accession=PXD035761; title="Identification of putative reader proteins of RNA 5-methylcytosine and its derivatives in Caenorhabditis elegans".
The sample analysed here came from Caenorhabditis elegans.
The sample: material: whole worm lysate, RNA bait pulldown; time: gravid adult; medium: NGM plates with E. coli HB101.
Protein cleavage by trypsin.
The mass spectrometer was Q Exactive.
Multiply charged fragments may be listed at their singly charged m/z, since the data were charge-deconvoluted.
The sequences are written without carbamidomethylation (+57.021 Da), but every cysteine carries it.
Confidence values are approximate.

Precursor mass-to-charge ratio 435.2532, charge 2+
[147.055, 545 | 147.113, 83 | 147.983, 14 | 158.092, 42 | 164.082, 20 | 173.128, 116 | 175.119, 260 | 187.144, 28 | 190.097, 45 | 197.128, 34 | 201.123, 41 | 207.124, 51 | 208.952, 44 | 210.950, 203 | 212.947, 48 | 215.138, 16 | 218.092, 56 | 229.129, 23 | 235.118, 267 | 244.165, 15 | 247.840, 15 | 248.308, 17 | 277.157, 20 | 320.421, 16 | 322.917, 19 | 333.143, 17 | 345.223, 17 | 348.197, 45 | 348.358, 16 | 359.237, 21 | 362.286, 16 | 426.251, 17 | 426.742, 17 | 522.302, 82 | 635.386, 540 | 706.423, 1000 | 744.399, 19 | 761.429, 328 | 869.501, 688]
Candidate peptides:
1) (+26)-HALYLAR [80%]
What each peak is:
175.119 → y1
359.237 → y3
522.302 → y4
635.386 → y5
706.423 → y6
164.082 → b1
235.118 → b2
158.092 → y1-NH3
229.129 → y2-NH3
207.124 → a2
426.251 → parent-H2O 2+
426.742 → parent-NH3 2+
869.501 → parent
277.157 → LY internal